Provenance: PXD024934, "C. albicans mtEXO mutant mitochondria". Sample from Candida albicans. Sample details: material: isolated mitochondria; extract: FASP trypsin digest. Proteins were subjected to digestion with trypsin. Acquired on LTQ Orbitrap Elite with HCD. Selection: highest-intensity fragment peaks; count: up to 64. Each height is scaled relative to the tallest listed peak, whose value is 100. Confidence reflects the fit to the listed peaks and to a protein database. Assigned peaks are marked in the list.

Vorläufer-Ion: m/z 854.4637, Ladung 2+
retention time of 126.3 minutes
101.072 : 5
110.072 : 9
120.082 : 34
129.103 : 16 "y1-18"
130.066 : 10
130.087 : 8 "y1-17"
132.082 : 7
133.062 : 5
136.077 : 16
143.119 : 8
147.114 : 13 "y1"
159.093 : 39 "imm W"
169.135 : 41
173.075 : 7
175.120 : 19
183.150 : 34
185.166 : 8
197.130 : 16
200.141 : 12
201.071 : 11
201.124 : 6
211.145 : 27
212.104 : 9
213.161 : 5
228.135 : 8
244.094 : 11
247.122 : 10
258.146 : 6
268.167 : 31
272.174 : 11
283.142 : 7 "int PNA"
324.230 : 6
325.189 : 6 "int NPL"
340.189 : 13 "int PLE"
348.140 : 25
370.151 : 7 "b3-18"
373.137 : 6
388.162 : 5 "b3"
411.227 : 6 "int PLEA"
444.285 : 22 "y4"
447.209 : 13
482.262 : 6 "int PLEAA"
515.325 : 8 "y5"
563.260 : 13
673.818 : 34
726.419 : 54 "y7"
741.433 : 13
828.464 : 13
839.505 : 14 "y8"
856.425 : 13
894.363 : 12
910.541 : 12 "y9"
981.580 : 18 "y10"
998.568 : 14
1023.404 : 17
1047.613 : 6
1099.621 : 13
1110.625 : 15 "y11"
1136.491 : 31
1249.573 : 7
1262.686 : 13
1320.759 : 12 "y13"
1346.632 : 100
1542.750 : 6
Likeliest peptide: WSNPLEAALPNAPSLK
Posterior probability: 99%
Alternative assignments: none in contention
Modified residues: none
Formula: C78H122N20O23
Calculated mass: 1706.8992 Da
Backbone bonds with an ion: 9 of 15
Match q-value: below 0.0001
Organism: Candida albicans
Neutral mass: 1706.913 Da
Order taken from the database: W1-N3, P4-L5, P10-N11, P13-L15